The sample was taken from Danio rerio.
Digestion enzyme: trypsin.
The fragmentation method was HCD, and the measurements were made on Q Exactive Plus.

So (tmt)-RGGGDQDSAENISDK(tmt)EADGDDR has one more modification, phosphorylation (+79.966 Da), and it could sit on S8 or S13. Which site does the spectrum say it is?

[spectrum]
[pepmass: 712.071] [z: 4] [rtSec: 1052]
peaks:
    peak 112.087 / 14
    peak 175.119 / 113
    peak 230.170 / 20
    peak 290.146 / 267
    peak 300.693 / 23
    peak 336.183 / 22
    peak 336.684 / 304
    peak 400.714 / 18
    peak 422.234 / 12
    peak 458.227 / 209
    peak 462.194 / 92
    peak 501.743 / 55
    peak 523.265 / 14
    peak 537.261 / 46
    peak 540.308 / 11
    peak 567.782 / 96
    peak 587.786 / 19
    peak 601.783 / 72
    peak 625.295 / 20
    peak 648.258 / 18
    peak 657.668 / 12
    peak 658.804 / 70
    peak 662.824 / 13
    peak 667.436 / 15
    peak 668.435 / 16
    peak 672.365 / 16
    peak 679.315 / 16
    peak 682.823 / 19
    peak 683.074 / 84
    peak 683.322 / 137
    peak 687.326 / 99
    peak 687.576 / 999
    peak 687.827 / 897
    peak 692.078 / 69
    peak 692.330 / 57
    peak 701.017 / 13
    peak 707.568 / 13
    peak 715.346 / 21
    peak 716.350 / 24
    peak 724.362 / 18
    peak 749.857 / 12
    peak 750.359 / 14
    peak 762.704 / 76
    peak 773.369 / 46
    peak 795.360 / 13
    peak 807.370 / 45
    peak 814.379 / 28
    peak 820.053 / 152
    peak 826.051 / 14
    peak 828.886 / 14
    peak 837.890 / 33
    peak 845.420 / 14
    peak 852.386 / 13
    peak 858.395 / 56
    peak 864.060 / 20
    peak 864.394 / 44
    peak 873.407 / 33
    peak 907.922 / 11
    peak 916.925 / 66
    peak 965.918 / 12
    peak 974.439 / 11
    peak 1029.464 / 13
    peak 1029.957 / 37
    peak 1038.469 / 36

b8++ at 501.743, b10++ at 601.783 and b11++ at 658.804 can be matched with the modification on S13, but not with it on S8. Site assignment: S13 ((tmt)-RGGGDQDSAENIS(ph)DK(tmt)EADGDDR).

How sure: almost certain, 99%
What each peak is: precursor-H3PO4++++ at 687.576, precursor-H3PO4++++ M+1 at 687.827, b5++ at 336.684, y2 at 290.146, b7++ at 458.227, y1 at 175.119, y8++ at 567.782, y4 at 462.194, b10++ at 601.783, b11++ at 658.804, y15-H3PO4++ at 916.925, b8++ at 501.743, b9++ at 537.261, y12-H3PO4++ at 773.369, b14-H3PO4++ at 807.370, y17-H3PO4++ at 1038.469, y14-H3PO4++ at 873.407, y13-H3PO4++ at 837.890, y11-H3PO4++ at 716.350, b12++ at 715.346, tag ion at 230.170, y9++ at 625.295, b6++ at 400.714, y6 at 648.258, b5 at 672.365, b13-H3PO4++ M+1 at 750.359, imm(R-NH3) at 112.087, b18+++ at 795.360, precursor-H2O++++ at 707.568, b13-H3PO4++ at 749.857, y15++ at 965.918, y16-H3PO4++ at 974.439, b4-NH3 at 540.308